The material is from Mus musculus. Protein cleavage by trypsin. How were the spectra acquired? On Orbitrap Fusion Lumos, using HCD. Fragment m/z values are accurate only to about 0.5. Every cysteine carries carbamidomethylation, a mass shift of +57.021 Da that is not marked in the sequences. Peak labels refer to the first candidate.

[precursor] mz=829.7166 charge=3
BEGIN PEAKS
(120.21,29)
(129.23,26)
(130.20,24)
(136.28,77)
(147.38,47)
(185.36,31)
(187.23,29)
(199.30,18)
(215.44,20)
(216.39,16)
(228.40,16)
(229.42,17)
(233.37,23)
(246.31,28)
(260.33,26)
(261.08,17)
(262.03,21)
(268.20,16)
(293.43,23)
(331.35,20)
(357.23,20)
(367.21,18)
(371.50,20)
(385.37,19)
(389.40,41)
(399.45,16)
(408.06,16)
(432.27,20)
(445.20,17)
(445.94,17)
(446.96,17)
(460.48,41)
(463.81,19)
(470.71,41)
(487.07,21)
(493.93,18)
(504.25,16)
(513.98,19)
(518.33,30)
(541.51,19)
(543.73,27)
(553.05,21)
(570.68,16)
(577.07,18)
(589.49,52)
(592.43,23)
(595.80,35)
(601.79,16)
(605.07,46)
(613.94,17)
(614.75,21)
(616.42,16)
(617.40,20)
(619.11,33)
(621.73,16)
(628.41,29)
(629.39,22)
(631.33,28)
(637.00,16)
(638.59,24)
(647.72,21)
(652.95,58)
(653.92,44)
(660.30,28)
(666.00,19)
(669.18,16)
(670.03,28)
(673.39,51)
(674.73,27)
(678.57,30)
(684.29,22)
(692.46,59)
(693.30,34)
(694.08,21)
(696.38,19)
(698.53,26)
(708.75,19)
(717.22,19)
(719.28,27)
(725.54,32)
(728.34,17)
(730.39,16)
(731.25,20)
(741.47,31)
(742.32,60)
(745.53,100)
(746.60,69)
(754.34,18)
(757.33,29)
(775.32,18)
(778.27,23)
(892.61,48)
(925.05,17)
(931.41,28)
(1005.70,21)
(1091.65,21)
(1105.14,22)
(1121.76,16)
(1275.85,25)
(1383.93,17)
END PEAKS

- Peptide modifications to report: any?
  No modifications to list.

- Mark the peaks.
  - 147.38: y1 +K
- 260.33: y2 +L
- 389.40: y3 +E
- 518.33: y4 +E
- 631.33: y5 +L
- 745.53: y6 +N
- 892.61: y7 +F
- 446.96: y7 2+
- 1005.70: y8 +L
- 553.05: y9 2+ +V
- 617.40: y10 2+ +E
- 331.35: b3 +SKD
- 460.48: b4 +E
- 589.49: b5 +E
- 660.30: b6 +A
- 775.32: b7 +D
- 1091.65: b10 +SDN
- 692.46: b12 2+ +YE
- 129.23: y1-H2O
- 199.30: b2-NH3
- 619.11: b11-H2O 2+
- 120.21: F immonium
- 136.28: Y immonium

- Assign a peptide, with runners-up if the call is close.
  SKDEEADSDNYEVLFNLEELK - 0.99

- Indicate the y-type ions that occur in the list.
  y1, y2, y3, y4, y5, y6, y7, y8, y9 and y10.

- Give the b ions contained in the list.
  b3, b4, b5, b6, b7, b10 and b12.

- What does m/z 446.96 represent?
  The m/z 446.96 peak is y7 2+, meaning the last 7 residues (FNLEELK), charge 2+.